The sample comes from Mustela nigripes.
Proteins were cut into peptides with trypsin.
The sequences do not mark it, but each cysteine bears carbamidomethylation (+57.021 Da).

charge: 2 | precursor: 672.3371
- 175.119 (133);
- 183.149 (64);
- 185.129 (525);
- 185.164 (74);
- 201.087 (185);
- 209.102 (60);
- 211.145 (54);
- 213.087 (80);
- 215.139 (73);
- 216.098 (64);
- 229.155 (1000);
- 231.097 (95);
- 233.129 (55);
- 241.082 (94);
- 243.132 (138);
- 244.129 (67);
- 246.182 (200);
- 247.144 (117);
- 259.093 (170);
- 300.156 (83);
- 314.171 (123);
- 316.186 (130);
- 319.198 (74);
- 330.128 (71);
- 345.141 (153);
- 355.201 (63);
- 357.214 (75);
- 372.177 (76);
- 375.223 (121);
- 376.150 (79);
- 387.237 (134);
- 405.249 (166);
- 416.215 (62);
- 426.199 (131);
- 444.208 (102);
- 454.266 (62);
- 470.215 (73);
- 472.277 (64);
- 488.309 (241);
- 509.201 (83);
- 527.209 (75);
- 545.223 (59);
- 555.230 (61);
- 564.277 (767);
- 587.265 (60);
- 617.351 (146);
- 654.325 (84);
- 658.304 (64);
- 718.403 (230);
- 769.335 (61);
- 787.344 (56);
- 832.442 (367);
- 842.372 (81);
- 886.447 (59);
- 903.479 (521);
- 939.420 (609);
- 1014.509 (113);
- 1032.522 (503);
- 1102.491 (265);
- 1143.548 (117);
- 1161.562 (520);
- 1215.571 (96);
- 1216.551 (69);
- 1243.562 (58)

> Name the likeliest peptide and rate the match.
KLYPYDPYER
Conf.: 99%

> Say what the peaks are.
  175.119 y1
  376.150 int. PYD
  387.237 b3-18
  405.249 b3
  470.215 y7^2
  564.277 y4
  842.372 y6
  939.420 y7
  1102.491 y8
  1215.571 y9

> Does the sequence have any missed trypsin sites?
Yes, 1; the enzyme did not cut after K1.